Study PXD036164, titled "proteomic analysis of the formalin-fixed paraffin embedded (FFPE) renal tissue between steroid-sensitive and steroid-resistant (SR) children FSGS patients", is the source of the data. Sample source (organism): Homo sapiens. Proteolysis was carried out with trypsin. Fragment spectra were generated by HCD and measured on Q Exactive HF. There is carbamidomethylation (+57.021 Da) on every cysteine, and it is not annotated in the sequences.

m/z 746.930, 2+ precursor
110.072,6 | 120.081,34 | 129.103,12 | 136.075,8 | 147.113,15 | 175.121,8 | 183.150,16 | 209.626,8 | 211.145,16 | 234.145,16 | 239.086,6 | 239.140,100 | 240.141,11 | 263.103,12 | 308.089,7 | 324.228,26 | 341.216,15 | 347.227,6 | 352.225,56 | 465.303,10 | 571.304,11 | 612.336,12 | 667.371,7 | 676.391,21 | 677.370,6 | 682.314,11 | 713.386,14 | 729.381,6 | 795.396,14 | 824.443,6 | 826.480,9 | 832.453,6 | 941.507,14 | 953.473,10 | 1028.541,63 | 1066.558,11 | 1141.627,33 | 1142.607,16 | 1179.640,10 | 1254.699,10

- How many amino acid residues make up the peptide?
  13 amino acid residues.

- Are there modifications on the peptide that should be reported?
  Yes, formylation on the N-terminus.

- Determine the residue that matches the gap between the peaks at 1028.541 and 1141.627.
  Difference 113.086, in line with leucine or isoleucine (L/I) (residue mass 113.084).

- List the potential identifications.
  (+27.99)-IPLLSDLTHQISK (0.85)

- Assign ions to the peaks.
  [(239.14, "b2"), (1028.54, "y9"), (352.23, "b3"), (1141.63, "y10"), (324.23, "a3"), (676.39, "y12²⁺"), (211.15, "a2"), (234.15, "y2"), (147.11, "y1"), (713.39, "y6"), (941.51, "y8"), (612.34, "y5"), (129.10, "y1-H2O"), (571.30, "y10²⁺"), (465.30, "b4"), (1254.70, "y11"), (826.48, "y7"), (667.37, "b6"), (347.23, "y3"), (110.07, "imm(H)")]

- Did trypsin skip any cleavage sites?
  The peptide contains none.

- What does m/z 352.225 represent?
  mz=352.225; ion=b3; description=the first 3 residues (IPL), charge 1+

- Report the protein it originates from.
  Peroxiredoxin-4 (PRDX4, Q13162), residues 174 to 186.

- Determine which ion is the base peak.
  At m/z 239.140 the ion is b2, which denotes the first 2 residues (IP), charge 1+.